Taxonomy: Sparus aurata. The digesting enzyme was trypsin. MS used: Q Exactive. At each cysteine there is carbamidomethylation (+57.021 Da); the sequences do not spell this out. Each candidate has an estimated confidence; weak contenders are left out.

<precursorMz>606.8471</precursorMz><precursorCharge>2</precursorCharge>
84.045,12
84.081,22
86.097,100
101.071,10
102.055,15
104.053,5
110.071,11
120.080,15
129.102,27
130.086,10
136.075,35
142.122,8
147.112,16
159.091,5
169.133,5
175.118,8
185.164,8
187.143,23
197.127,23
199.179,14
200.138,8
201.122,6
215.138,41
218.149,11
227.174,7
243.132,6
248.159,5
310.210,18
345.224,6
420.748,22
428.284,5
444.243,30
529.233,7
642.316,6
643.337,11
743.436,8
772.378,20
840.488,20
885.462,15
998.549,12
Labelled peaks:
- 84.045: immonium E-H2O
- 84.081: immonium K-NH3
- 86.097: immonium L/I
- 101.071: immonium Q
- 102.055: immonium E
- 129.102: y1-H2O
- 130.086: y1-NH3
- 147.112: y1
- 187.143: a2
- 197.127: b2-H2O
- 199.179: internal LL-CO
- 200.138: y2-H2O
- 201.122: y2-NH3
- 215.138: b2
- 218.149: y2
- 227.174: internal LL
- 243.132: internal LE
- 310.210: b3-H2O
- 444.243: y4
- 643.337: y6
- 772.378: y7
- 885.462: y8
- 998.549: y9
Best hit: LTLLEAQPEAK (prob. 99%)
Modified residues: none
Chemical formula: C54H93N13O18
Calculated monoisotopic mass: 1211.6762 Da
Matched intensity: 72%
Backbone bonds with an ion: 7 of 10
Protein's organism: Sparus aurata